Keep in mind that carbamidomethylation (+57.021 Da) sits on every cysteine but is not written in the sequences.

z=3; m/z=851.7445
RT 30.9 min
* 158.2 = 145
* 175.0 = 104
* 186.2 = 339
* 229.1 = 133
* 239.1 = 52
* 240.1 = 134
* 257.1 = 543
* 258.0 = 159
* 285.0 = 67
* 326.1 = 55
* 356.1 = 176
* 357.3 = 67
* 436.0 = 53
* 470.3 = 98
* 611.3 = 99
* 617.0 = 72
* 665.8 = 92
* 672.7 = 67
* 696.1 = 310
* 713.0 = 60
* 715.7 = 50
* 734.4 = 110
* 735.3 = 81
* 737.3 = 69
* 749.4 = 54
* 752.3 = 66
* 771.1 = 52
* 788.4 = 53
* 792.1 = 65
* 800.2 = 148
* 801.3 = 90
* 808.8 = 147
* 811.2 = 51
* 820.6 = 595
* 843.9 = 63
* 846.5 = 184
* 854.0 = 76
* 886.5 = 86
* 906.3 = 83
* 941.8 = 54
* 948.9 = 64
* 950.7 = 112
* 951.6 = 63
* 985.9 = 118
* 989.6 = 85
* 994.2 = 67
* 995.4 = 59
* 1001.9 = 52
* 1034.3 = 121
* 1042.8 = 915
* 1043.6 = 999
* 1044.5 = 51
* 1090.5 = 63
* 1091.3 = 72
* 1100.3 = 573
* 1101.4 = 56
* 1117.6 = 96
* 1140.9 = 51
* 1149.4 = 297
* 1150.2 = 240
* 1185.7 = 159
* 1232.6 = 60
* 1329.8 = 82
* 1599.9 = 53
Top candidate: NAAVNPSAETPATPDKPSAGTQTGDR - 99%
Mods: none
Molecular formula: C104H169N33O42
Error: +0.5 ppm
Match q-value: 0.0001
Protein match: Putative peptidoglycan-binding LysM (TK0001_0459, A0A2N9AIC0)
Residues: 36-61
Taxon: Methylorubrum extorquens
Order not fixed by the main ion series: N1-A2, A8-T10, P11-A12, K16-A19, G20-D25
What each peak is: 175.0 is y1, 734.4 is y7, 1117.6 is y11, 1232.6 is y12, 617.0 is y12 2+, 1329.8 is y13, 665.8 is y13 2+, 715.7 is y14 2+, 800.2 is y16 2+, 950.7 is y19 2+, 994.2 is y20 2+, 1042.8 is y21 2+, 1149.4 is y23 2+, 186.2 is b2, 257.1 is b3, 356.1 is b4, 470.3 is b5, 788.4 is y8-NH3, 1090.5 is y22-H2O 2+, 239.1 is b3-H2O, 240.1 is b3-NH3, 229.1 is a3, 158.2 is a2 or y1-NH3, 906.3 is y18-H2O 2+ or y18-NH3 2+, 989.6 is b21 2+ or y10, 1034.3 is b11-H2O or y21-NH3 2+

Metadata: The sample originates from Methylorubrum extorquens PA1. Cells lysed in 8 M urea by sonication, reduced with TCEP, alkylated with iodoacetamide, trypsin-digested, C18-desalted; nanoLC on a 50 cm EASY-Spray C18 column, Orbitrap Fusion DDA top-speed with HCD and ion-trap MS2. Experimental condition: strain: PA1; material: bacterial cells; setting: in planta (Arabidopsis thaliana phyllosphere). The peptides come from proteins digested with trypsin. Recorded with HCD fragmentation (instrument: Orbitrap Fusion). MS2 resolution: low (0.5 m/z tolerance).